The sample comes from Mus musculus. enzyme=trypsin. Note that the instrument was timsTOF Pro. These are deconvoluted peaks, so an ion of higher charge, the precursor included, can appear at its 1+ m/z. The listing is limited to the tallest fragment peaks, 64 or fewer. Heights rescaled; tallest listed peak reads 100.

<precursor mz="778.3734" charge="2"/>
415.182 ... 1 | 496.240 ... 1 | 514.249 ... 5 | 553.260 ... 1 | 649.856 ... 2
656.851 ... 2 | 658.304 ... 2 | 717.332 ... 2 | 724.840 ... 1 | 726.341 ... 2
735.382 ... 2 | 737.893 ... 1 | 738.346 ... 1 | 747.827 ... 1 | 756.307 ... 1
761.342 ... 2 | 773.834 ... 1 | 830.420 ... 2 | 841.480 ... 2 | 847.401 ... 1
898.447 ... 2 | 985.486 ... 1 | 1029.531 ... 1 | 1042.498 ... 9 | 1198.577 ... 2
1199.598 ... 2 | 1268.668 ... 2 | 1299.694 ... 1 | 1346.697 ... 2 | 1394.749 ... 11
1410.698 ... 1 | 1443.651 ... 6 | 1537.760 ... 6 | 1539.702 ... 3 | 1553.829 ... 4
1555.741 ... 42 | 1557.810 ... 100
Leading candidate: EDIGVGSYSVC(cam)K(hib)R (prob. 40%); else anything else (prob. 60%)
Annotated peaks:
precursor	1555.741
y8	1042.498
b5	514.249
b7	658.304
y5	735.382
y10	1198.577
y6	898.447
b4	415.182
b5-H2O	496.240
y7	985.486
b6-H2O	553.260